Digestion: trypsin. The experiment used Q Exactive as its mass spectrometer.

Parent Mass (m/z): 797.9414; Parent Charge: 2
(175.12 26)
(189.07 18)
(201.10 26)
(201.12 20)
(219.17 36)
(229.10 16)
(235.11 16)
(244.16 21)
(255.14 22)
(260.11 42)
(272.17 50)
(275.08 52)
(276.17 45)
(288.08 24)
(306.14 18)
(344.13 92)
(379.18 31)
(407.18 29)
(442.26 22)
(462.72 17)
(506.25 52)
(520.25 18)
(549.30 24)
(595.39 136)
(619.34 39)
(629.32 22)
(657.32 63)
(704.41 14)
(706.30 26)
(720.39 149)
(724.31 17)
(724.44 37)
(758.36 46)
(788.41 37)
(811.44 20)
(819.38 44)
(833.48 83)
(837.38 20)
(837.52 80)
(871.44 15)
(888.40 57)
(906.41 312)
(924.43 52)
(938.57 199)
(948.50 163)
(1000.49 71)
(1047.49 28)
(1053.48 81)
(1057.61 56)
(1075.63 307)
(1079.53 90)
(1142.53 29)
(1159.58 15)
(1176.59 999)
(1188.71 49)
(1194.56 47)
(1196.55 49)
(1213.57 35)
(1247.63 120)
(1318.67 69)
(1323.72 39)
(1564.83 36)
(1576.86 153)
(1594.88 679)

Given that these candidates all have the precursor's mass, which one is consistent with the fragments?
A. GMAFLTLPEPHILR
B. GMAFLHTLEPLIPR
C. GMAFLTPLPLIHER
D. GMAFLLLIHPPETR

Candidate B. Matched fragment ions of the b and y series: 7 for A, 17 for B, 7 for C and 8 for D.

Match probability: 99%
Labelled peaks:
175.12  y1
189.07  b2
255.14  y2-17
260.11  b3
272.17  y2
407.18  b4
520.25  b5
595.39  y5
629.32  a6
657.32  b6
724.44  y6
758.36  b7
837.52  y7
871.44  b8
938.57  y8
1000.49  b9
1057.61  y9-18
1075.63  y9
1079.53  b10-18
1188.71  y10
1323.72  b12
1594.88  prec